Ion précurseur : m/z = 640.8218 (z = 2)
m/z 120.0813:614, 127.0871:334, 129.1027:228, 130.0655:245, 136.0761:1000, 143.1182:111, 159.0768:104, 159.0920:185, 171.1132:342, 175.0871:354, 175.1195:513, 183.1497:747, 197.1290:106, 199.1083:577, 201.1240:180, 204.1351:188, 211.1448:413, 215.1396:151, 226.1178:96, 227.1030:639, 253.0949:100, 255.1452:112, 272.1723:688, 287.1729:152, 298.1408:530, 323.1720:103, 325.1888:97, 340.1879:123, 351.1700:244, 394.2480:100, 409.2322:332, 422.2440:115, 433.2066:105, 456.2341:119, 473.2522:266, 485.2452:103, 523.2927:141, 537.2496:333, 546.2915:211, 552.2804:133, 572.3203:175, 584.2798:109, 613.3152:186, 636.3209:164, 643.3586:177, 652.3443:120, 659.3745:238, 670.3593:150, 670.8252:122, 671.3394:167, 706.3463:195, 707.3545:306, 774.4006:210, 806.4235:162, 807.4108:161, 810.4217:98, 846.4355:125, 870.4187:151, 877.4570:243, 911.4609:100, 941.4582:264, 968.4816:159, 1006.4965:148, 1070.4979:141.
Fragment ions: 204.14 -> y2 +GK, 351.17 -> y3 +M[Oxidation], 537.25 -> y4 +W, 636.32 -> y5 +V, 707.35 -> y6 +A, 870.42 -> y7 +Y, 941.46 -> y8 +A, 1070.50 -> y9 +E, 584.28 -> y10++ +P, 211.14 -> b2 +LP, 340.19 -> b3 +E, 129.10 -> y1-H2O, 287.17 -> y3-CH4SO, 473.25 -> y4-CH4SO, 572.32 -> y5-CH4SO, 643.36 -> y6-CH4SO, 806.42 -> y7-CH4SO, 877.46 -> y8-CH4SO, 1006.50 -> y9-CH4SO, 552.28 -> y10-CH4SO++, 183.15 -> a2, 298.14 -> PEA internal, 136.08 -> Y immonium, 159.09 -> W immonium
Sequence: LPEAYAVWM[Oxidation]GK [0.99]
Theoretical neutral mass: 1279.6271 Da | Error: +1.5 ppm | Bonds covered: 9 of 10 | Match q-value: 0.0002 | Source protein: Xaa-Pro dipeptidase (PTSG_03173, F2U4F7) | Protein's organism: Salpingoeca rosetta | Order not shown by the fragments: G10-K11

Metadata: Proteolysis was carried out with trypsin.